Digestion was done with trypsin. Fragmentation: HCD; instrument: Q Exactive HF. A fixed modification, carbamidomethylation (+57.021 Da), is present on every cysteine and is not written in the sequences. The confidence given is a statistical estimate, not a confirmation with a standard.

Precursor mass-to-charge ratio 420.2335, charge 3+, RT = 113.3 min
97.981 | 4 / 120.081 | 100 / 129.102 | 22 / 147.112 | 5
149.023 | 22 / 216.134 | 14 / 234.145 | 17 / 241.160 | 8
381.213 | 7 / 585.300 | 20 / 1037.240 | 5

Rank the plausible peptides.
1. SKLPTFGFFSK, 0.99

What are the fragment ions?
y1 = 147.112, y2 = 234.145, y3 = 381.213, y5 = 585.300, b2 = 216.134, y1-18 = 129.102, imm(F) = 120.081

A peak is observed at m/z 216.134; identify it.
The peak at m/z 216.134 is assigned to b2, which represents the first 2 residues (SK), charge 1+.

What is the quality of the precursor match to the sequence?
From the calculated m/z, 420.2325, an error of +2.3 ppm follows.

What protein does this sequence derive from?
Moesin/ezrin/radixin homolog 1 (frm-1, G5EEG8), residues 1207 to 1217.